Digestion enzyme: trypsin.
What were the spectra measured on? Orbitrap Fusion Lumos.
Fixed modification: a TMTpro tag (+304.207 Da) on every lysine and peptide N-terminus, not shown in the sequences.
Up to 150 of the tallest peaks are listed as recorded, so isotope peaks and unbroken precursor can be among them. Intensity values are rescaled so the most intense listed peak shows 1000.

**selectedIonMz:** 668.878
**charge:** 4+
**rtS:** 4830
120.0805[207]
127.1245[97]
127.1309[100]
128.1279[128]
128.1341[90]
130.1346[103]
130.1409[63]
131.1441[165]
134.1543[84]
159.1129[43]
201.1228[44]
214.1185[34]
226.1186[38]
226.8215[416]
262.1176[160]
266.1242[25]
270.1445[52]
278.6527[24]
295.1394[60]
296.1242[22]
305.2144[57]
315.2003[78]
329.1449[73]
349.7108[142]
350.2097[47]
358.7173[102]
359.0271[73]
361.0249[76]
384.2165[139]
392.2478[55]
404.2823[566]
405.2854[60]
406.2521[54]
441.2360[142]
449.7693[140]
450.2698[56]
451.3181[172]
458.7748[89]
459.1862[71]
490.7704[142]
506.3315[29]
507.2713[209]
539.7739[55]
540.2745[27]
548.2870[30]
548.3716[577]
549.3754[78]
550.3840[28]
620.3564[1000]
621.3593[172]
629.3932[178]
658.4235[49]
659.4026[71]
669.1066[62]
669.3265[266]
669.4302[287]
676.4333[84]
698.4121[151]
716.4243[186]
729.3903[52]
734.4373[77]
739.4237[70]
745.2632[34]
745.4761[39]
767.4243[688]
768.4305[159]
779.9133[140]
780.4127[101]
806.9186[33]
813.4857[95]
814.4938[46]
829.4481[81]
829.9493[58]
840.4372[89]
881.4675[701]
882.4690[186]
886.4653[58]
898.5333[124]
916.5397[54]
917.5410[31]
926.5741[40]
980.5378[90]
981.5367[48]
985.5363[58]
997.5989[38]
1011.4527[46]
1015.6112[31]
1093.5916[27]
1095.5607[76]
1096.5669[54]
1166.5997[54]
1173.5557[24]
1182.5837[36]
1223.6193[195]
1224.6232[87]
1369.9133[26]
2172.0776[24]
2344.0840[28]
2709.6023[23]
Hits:
  VPQSISVVTAEEMALHQPK (0.99)
Explained intensity: 34%
Bond coverage: 12 of 18
Measured neutral mass: 2671.483 Da
Stretches of unproven order: P2-Q3, I5-S6, A10-A14
Matched peaks:
  451.3181 y1
  548.3716 y2
  676.4333 y3
  813.4857 y4
  926.5741 y5
  729.3903 y10 2+
  779.9133 y11 2+
  829.4481 y12 2+
  404.2823 b1
  629.3932 b3
  716.4243 b4
  916.5397 b6
  1015.6112 b7
  658.4235 y3-H2O
  659.4026 y3-NH3
  698.4121 b4-H2O
  898.5333 b6-H2O
  201.1228 internal SI
  226.1186 internal PQ
  266.1242 internal HQ
  305.2144 tag ion
  127.1245 reporter ion
  127.1309 reporter ion
  128.1279 reporter ion
  128.1341 reporter ion
  130.1346 reporter ion
  130.1409 reporter ion
  131.1441 reporter ion
  134.1543 reporter ion
  405.2854 b1 isotope
  549.3754 y2 isotope
  550.3840 y2 2nd isotope
  780.4127 y11 2+ isotope
  814.4938 y4 isotope
  829.9493 y12 2+ isotope
  917.5410 b6 isotope